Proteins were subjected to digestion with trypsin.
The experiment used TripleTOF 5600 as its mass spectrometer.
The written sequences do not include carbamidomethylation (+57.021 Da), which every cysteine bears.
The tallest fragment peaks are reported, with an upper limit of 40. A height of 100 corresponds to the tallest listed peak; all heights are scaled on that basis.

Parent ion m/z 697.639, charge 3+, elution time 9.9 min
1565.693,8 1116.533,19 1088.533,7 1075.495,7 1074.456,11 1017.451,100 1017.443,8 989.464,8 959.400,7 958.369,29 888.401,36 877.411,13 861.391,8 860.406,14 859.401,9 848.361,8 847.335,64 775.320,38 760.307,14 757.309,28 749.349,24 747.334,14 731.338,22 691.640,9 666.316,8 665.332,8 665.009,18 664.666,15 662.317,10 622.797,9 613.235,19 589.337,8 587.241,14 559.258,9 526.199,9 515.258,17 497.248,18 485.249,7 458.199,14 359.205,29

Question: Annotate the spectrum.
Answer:
359.205	y3
526.199	y4
613.235	y5
760.307	y6
847.335	y7
1074.456	y9
1017.443	y17^2
458.199	b4
587.241	b5
775.320	b7
888.401	b8
1017.451	b9
1116.533	b10
622.797	b11^2
666.316	b12^2
1565.693	b14
515.258	y5-H3PO4
662.317	y6-H3PO4
749.349	y7-H3PO4
877.411	y8-H3PO4
958.369	y8-NH3
757.309	b7-H2O
731.338	b13-NH3^2
860.406	a8
691.640	prec-H2O^3

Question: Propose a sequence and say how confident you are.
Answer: GREDESTIEVQSFSS[Phospho]PSR (0.95)

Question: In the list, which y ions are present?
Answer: y3, y4, y5, y6, y7, y9 and y17.